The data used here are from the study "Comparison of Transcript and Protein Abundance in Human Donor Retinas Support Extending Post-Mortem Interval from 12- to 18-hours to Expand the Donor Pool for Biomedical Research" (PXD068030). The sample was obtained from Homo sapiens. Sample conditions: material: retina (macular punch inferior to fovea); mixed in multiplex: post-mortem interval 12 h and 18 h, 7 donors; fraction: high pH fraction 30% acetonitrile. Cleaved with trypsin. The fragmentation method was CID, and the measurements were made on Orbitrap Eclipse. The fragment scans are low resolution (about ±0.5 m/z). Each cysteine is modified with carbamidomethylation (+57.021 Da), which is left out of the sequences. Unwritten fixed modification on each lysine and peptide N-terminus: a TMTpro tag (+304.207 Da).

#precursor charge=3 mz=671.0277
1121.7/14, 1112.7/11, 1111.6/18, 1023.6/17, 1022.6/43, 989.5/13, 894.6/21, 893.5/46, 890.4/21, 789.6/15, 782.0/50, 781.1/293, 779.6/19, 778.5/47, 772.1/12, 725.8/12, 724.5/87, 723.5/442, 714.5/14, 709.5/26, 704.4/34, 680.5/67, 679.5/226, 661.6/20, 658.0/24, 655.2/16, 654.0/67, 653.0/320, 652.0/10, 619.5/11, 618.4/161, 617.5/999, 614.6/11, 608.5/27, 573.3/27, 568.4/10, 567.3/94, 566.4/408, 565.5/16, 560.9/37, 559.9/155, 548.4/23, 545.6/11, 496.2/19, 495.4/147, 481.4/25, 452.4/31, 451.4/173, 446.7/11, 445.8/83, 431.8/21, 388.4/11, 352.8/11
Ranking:
1. MHMWVEDVLDK (prob. 99%)
Modified residues: only the fixed ones
Molecular formula: C78[13C]14H145N17[15N]4O24S2
Calculated monoisotopic mass: 2010.0564 Da
Error: +2.4 ppm
Backbone bonds with an ion: 9 of 10
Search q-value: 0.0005
Protein's organism: Homo sapiens
Order not fixed by the main ion series: M1-H2
Fragment annotation: b4++ at 445.8, y1 at 451.4, y1 isotope at 452.4, b5++ at 495.4, y2-H2O at 548.4, b6++ at 559.9, y2 at 566.4, y2 isotope at 567.3, b2 at 573.3, b7-H2O++ at 608.5, b7++ at 617.5, b8-H2O++ at 658.0, y3 at 679.5, y3 isotope at 680.5, b3 at 704.4, b9++ at 723.5, y4 at 778.5, y4 isotope at 779.6, b10++ at 781.1, b4 at 890.4, y5 at 893.5, y5 isotope at 894.6, b5 at 989.5, y6 at 1022.6, y6 isotope at 1023.6, y7 at 1121.7